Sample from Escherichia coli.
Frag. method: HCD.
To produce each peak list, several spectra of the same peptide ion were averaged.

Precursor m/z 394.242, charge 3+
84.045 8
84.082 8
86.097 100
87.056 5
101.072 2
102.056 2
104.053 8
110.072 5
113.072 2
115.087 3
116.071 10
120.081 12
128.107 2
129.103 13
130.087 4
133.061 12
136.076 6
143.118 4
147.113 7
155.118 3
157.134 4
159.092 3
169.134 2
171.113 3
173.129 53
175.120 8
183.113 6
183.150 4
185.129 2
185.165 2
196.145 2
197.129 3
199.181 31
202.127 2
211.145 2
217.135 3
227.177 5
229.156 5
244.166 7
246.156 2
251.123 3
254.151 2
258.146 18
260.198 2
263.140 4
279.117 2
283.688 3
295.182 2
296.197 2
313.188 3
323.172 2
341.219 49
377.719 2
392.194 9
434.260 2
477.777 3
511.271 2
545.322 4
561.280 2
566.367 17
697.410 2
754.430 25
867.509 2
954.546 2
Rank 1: LLSIGMPKPPK (99%)
Chemical formula: C55H97N13O13S
Monoisotopic mass: 1179.7050 Da
Bonds covered: 8 of 10
Fragment annotation:
84.045 8 none
84.082 8 immonium K-NH3
86.097 100 immonium L/I
87.056 5 none
101.072 2 none
102.056 2 none
104.053 8 immonium M
110.072 5 none
113.072 2 none
115.087 3 none
116.071 10 none
120.081 12 none
128.107 2 none
129.103 13 y1-H2O
130.087 4 y1-NH3
133.061 12 none
136.076 6 none
143.118 4 none
147.113 7 y1
155.118 3 none
157.134 4 none
159.092 3 none
169.134 2 none
171.113 3 y3^2+
173.129 53 none
175.120 8 none
183.113 6 none
183.150 4 none
185.129 2 none
185.165 2 none
196.145 2 none
197.129 3 none
199.181 31 a2
202.127 2 none
211.145 2 none
217.135 3 none
227.177 5 b2
229.156 5 none
244.166 7 y2
246.156 2 none
251.123 3 none
254.151 2 none
258.146 18 int. SIG
260.198 2 none
263.140 4 none
279.117 2 none
283.688 3 y5^2+
295.182 2 none
296.197 2 b3-H2O
313.188 3 none
323.172 2 none
341.219 49 y3
377.719 2 y7^2+
392.194 9 none
434.260 2 y8^2+
477.777 3 y9^2+
511.271 2 none
545.322 4 none
561.280 2 none
566.367 17 y5
697.410 2 y6
754.430 25 y7
867.509 2 y8
954.546 2 y9